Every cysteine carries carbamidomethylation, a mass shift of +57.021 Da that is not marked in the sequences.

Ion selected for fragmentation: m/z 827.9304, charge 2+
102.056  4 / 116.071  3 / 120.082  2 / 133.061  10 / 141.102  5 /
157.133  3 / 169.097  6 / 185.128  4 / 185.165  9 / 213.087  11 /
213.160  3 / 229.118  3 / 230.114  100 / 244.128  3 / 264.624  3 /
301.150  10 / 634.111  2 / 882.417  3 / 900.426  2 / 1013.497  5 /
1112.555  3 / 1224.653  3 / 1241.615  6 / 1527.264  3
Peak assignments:
* 102.06 = imm(E)
* 133.06 = y1
* 141.10 = internal-AP-CO
* 157.13 = a2
* 169.10 = internal-AP
* 185.13 = b2
* 185.17 = internal-LV-CO
* 213.09 = y2-NH3
* 213.16 = internal-LV
* 229.12 = internal-DL
* 230.11 = y2
* 244.13 = internal-DK
* 301.15 = y3
* 882.42 = b8-H2O
* 900.43 = b8
* 1241.62 = b11
Possible sequences:
  LAEDKDLDLVEIAPN: 0.99
Modified residues: none; Chemical formula: C72H119N17O27; Theoretical neutral mass: 1653.8461 Da; Error: +0.1 ppm; Cleavages seen: 6 of 14; From protein: Translation initiation factor IF-3 (infC, A0AAE5ZCV1); Organism: Cupriavidus necator; Measured neutral mass: 1653.846 Da; Cleavage: one end was not made by the enzyme; Residues the ladder does not order: L1-A2, E3-D8, L9-E11

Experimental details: Sampled organism(s): Cupriavidus necator H16. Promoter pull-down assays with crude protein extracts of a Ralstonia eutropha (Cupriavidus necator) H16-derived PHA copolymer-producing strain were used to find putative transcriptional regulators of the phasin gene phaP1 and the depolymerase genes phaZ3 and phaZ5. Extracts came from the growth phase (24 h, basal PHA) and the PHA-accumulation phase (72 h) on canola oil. Sample conditions: strain: Re2058/pCB113 (derived from H16); material: promoter pull-down eluate from crude protein extract; medium: mineral salts medium with canola oil and urea; treatment: promoter DNA pull-down. The protease here was trypsin. The mass spectrometer was Q Exactive HF. Processing: isotope clusters collapsed and converted to charge 1; other peaks left as measured.